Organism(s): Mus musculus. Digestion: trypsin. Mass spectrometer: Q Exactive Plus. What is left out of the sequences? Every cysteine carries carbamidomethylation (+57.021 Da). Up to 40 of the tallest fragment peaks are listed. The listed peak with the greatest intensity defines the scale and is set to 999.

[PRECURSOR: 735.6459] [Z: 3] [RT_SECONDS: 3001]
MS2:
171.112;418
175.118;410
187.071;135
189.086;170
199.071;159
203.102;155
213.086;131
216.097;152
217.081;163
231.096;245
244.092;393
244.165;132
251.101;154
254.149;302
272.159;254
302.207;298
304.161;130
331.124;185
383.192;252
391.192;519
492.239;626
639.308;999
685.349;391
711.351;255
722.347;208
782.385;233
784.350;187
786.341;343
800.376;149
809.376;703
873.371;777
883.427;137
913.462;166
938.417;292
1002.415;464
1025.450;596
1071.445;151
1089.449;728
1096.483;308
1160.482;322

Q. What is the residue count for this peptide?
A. 20 residues in total.

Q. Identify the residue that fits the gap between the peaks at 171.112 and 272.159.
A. The gap comes to 101.047. The residue that fits is threonine (T), residue mass 101.048.

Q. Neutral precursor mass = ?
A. (m/z − 1.00728) × 3 = 2203.916 Da.

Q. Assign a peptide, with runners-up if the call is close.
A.
  GLTESQDADQASESM[+15.9949]FTSER (prob. 99%)

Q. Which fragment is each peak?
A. 175.118 (y1); 304.161 (y2); 391.192 (y3); 492.239 (y4); 639.308 (y5); 786.341 (y6); 873.371 (y7); 1002.415 (y8); 1089.449 (y9); 1160.482 (y10); 171.112 (b2); 272.159 (b3); 722.347 (y6-CH4SO); 809.376 (y7-CH4SO); 938.417 (y8-CH4SO); 1025.450 (y9-CH4SO); 1071.445 (y9-H2O); 1096.483 (y10-CH4SO); 254.149 (b3-H2O); 383.192 (b4-H2O); 784.350 (b8-H2O); 244.165 (a3); 187.071 (int(DA)); 189.086 (int(TS)); 199.071 (int(ES-H2O)); 203.102 (int(TE-CO)); 213.086 (int(TE-H2O)); 216.097 (int(SQ)); 217.081 (int(ES)); 231.096 (int(TE)); 244.092 (int(QD)); 331.124 (int(SQD))

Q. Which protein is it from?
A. 18S rRNA (guanine-N(7))-methyltransferase (Bud23, Q9CY21), residues 215 to 234.

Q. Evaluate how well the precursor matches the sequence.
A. The calculated value is m/z 735.6465, and the resulting error is -0.8 ppm.

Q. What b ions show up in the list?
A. b2 and b3.